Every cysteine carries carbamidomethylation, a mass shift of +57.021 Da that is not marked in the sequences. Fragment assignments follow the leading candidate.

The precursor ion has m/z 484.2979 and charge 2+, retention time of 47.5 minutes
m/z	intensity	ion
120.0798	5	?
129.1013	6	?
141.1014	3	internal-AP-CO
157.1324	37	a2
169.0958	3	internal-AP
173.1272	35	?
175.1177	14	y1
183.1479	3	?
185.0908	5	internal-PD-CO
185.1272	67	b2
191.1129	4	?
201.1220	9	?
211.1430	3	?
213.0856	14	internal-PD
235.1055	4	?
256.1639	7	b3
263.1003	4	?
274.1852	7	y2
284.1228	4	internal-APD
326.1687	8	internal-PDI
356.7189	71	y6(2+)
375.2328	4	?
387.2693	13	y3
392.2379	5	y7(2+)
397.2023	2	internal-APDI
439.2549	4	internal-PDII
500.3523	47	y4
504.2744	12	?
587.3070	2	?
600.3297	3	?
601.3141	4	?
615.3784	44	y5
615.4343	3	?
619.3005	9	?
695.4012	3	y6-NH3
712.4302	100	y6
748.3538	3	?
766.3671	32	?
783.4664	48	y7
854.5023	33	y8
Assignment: LAAPDIIVR
P(correct): 0.99
Modifications: none | Molecular formula: C44H78N12O12 | Calculated monoisotopic mass: 966.5862 Da | Intensity explained: 79% | Cleavages seen: 8 of 8 | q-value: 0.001 | Measured neutral mass: 966.581 Da | Peptide ends: one end was not made by the enzyme

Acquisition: Enzymatic digestion was performed using trypsin. Precursors were fragmented using HCD; instrument: Orbitrap Fusion Lumos.